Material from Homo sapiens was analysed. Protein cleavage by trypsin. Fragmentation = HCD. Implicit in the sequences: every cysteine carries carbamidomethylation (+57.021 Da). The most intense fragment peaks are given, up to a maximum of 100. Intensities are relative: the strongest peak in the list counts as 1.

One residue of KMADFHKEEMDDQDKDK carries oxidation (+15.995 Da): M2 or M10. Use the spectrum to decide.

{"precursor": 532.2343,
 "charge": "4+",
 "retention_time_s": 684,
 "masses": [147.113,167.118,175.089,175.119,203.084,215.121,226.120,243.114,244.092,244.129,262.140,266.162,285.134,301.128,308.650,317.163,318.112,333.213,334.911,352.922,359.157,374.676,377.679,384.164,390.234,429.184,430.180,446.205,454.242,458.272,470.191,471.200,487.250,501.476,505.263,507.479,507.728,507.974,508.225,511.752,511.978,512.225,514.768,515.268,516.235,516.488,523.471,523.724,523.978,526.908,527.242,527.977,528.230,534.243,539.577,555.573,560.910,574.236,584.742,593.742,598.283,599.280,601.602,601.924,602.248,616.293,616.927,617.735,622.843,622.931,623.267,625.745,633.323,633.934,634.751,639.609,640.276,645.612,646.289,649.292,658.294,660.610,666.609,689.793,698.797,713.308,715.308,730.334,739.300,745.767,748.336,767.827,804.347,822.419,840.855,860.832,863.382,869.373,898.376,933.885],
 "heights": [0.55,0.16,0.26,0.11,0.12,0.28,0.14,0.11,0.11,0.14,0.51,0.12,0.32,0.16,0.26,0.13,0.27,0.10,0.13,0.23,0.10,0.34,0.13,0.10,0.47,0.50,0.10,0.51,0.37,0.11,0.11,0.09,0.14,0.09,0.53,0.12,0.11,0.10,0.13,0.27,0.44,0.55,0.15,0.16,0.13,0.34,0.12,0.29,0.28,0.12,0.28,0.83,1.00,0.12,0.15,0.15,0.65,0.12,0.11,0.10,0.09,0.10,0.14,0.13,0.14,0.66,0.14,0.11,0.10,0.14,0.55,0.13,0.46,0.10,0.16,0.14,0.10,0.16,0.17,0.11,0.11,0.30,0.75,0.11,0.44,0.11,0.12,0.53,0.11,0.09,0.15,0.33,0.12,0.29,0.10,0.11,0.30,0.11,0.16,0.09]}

M10 is the modified position, so the peptide reads KMADFHKEEM(+15.99)DDQDKDK. Checked against b4 at 446.205, y13(3+) at 560.910 and y11(2+) at 698.797: M10 fits, no fit for M2.

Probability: 99%
Marked peaks:
147.113	y1
175.089	int(MA-28)
203.084	int(MA)
243.114	b2-17
244.092	int(DQ)
244.129	y2-18
262.140	y2
266.162	int(HK)
285.134	int(FH)
308.650	y5-17(2+)
317.163	y5(2+)
318.112	int(MAD)
359.157	int(DKD)
374.676	y6(2+)
390.234	y3
429.184	b4-17
446.205	b4
471.200	int(ADFH)
487.250	y4-18
505.263	y4
516.235	p-64(4+)
527.977	p-17(4+)
528.230	p-17(4+) 13C
560.910	y13(3+)
616.293	y5-17
622.931	y15(3+)
623.267	b10-18(2+)
625.745	y10-18(2+)
633.323	y5
634.751	y10(2+)
660.610	b16(3+)
666.609	y16(3+)
689.793	b11(2+)
698.797	y11(2+)
713.308	b6-17
730.334	b6
748.336	y6
840.855	y13(2+)
863.382	y7
898.376	y14(2+)
933.885	y15(2+)